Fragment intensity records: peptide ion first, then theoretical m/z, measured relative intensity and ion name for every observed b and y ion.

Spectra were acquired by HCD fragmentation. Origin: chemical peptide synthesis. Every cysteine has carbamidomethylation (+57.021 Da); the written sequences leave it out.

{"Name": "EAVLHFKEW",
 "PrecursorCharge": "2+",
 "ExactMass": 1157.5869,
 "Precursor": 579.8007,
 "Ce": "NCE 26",
 "mz": [201.087, 205.097, 300.155, 334.140, 373.685, 413.239, 430.227, 462.235, 477.756, 479.761, 515.279, 550.298, 609.303, 697.367, 746.362, 825.462, 859.446, 954.504, 958.515],
 "relInt": [30, 100, 53, 15, 13, 9, 17, 11, 43, 30, 45, 17, 28, 15, 53, 25, 47, 66, 11],
 "annotation": ["b2", "y1", "b3", "y2", "y5++", "b4", "y6++", "y3", "b8++", "y7++", "y8++", "b5", "y4", "b6", "y5", "b7", "y6", "b8", "y7"]}

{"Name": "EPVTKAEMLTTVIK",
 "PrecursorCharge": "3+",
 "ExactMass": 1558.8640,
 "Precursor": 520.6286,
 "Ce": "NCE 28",
 "mz": [147.113, 260.197, 281.184, 337.726, 359.265, 403.246, 460.313, 503.286, 561.361, 567.334, 617.857, 667.392, 674.445, 707.387, 715.918, 805.485, 934.528, 1005.565],
 "relInt": [12, 16, 5, 5, 8, 4, 27, 2, 100, 18, 49, 27, 49, 3, 2, 20, 5, 11],
 "annotation": ["y1", "y2", "y5++", "y6++", "y3", "y7++", "y4", "y9++", "y5", "y10++", "y11++", "y12++", "y6", "b13++", "y13++", "y7", "y8", "y9"]}

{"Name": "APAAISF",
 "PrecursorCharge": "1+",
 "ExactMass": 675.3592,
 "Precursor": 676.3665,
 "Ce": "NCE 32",
 "mz": [166.086, 169.097, 240.134, 253.118, 311.171, 424.255, 511.287, 605.329],
 "relInt": [4, 19, 66, 16, 100, 32, 7, 5],
 "annotation": ["y1", "b2", "b3", "y2", "b4", "b5", "b6", "y6"]}

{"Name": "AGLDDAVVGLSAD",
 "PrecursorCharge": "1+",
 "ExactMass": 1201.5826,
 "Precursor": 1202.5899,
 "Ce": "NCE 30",
 "mz": [242.150, 357.177, 472.204, 543.241, 561.288, 642.309, 741.378, 798.399, 911.483],
 "relInt": [17, 58, 50, 66, 32, 100, 32, 36, 11],
 "annotation": ["b3", "b4", "b5", "b6", "y6", "b7", "b8", "b9", "b10"]}

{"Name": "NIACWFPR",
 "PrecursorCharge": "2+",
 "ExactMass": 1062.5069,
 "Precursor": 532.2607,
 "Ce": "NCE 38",
 "mz": [175.119, 228.134, 272.172, 299.171, 383.179, 419.240, 605.319, 765.350, 836.387, 949.471],
 "relInt": [9, 19, 18, 6, 1, 11, 20, 31, 100, 2],
 "annotation": ["y1", "b2", "y2", "b3", "y5++", "y3", "y4", "y5", "y6", "y7"]}

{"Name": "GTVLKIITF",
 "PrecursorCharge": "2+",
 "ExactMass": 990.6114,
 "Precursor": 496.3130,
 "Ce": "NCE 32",
 "mz": [159.076, 166.086, 258.145, 267.134, 371.229, 499.324, 612.408, 621.397, 725.492, 734.481, 826.540, 833.549],
 "relInt": [20, 100, 16, 66, 24, 10, 54, 22, 23, 26, 7, 12],
 "annotation": ["b2", "y1", "b3", "y2", "b4", "b5", "b6", "y5", "b7", "y6", "b8", "y7"]}

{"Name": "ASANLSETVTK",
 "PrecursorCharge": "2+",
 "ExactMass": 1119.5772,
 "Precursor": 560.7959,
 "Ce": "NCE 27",
 "mz": [147.113, 159.076, 230.114, 248.160, 344.156, 347.229, 446.243, 448.277, 457.241, 481.761, 525.277, 544.273, 577.319, 664.351, 777.435, 891.478, 962.515, 974.479, 1049.547],
 "relInt": [6, 18, 2, 13, 11, 4, 4, 8, 11, 7, 6, 1, 16, 100, 37, 42, 25, 1, 4],
 "annotation": ["y1", "b2", "b3", "y2", "b4", "y3", "y8++", "y4", "b5", "y9++", "y10++", "b6", "y5", "y6", "y7", "y8", "y9", "b10", "y10"]}

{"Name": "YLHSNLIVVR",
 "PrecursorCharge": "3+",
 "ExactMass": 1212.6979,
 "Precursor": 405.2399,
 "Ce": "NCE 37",
 "mz": [175.119, 274.187, 373.256, 414.214, 486.340, 501.246, 599.424, 615.289, 713.467, 728.373, 800.499],
 "relInt": [53, 24, 100, 21, 25, 6, 2, 13, 2, 7, 4],
 "annotation": ["y1", "y2", "y3", "b3", "y4", "b4", "y5", "b5", "y6", "b6", "y7"]}

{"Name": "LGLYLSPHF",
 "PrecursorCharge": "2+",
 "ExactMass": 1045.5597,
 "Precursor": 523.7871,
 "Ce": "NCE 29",
 "mz": [171.113, 284.197, 303.145, 382.192, 400.198, 447.260, 487.230, 600.314, 763.377, 876.461, 933.483],
 "relInt": [35, 50, 61, 22, 98, 13, 49, 81, 100, 27, 63],
 "annotation": ["b2", "b3", "y2", "y6++", "y3", "b4", "y4", "y5", "y6", "y7", "y8"]}